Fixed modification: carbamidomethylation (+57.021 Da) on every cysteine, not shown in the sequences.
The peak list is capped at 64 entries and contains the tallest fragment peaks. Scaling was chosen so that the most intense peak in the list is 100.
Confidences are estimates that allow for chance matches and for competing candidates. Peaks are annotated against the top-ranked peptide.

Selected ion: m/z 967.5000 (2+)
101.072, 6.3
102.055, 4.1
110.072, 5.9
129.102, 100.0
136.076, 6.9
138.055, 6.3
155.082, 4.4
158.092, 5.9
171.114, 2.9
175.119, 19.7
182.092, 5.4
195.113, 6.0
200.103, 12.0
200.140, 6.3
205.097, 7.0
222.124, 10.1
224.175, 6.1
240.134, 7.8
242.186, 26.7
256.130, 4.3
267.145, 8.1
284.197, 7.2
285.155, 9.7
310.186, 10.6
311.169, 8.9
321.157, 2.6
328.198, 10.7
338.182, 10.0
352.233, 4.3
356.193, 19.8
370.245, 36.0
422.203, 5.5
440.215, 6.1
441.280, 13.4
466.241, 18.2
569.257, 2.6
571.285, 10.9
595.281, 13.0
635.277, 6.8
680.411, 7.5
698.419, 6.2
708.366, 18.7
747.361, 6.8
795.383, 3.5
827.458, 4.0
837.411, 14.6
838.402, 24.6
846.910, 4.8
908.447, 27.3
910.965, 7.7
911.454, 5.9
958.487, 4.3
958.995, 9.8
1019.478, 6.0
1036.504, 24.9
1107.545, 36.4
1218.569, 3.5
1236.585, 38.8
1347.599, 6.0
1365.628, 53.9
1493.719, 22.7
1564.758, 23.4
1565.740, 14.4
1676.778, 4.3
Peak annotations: 175.119 y1, 338.182 y2, 466.241 y3, 595.281 y4, 708.366 y5, 837.411 y6, 908.447 y7, 1036.504 y8, 1107.545 y9, 1236.585 y10, 1365.628 y11, 1493.719 y12, 747.361 y12^2+, 1564.758 y13, 846.910 y14^2+, 910.965 y15^2+, 242.186 b2, 370.245 b3, 441.280 b4, 698.419 b6, 827.458 b7, 158.092 y1-NH3, 321.157 y2-NH3, 1019.478 y8-NH3, 1218.569 y10-H2O, 838.402 y14-NH3^2+, 224.175 b2-H2O, 352.233 b3-H2O, 680.411 b6-H2O, 958.487 parent-H2O^2+, 958.995 parent-NH3^2+, 200.103 int QA, 200.140 int AK, 328.198 int KQA, 101.072 Imm-Q, 102.055 Imm-E, 136.076 Imm-Y
Proposed peptides: {"LKQAKEEAQAEIEQYR": 0.99}
Mods: none
Chemical formula: C83H136N24O29
Calculated monoisotopic mass: 1932.9905 Da
Error: -2.6 ppm
Share of listed intensity explained: 65%
Organism: Homo sapiens
Precursor neutral mass: 1932.985 Da

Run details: This sample is of Homo sapiens origin. Conditions of this sample: strain: ZR-75-1; material: cultured breast cancer cells; health: breast carcinoma cell line; method: label-free LC-MS/MS, Q Exactive. Enzyme: trypsin. Fragmentation method: HCD.